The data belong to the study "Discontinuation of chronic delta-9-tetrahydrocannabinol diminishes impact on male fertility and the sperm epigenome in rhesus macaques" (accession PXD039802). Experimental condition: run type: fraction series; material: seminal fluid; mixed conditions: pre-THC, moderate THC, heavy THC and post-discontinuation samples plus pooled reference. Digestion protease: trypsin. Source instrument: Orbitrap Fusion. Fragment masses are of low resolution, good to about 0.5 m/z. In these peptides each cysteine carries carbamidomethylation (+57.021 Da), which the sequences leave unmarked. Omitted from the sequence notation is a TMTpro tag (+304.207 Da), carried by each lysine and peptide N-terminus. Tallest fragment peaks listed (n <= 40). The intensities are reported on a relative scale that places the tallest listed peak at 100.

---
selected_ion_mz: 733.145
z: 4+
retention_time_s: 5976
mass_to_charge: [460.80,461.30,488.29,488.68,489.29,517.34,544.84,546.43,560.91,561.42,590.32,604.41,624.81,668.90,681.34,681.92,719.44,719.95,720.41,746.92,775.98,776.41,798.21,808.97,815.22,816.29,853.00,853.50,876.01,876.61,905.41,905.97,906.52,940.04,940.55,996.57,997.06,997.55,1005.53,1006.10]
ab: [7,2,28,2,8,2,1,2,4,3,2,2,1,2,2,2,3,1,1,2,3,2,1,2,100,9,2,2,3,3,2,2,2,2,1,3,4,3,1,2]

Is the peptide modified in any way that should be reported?
No.

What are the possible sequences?
1. NVLDCCISLLTESSLKPTDR (99%)

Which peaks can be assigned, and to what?
y4 488.29
y5²⁺ 460.80
y7²⁺ 560.91
b15-H2O²⁺ 996.57
y10²⁺ 719.44
y13²⁺ 876.01
y11²⁺ 775.98
b13²⁺ 905.41
b12-H2O²⁺ 853.00

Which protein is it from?
Protein-glutamine gamma-glutamyltransferase 4 (TGM4, A0A5F8AHV0), residues 187 to 206 (shared; other genes: 1).

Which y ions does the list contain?
y4, y5, y7, y10, y11 and y13.

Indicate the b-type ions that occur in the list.
b13.

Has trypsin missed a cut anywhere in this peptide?
It has none.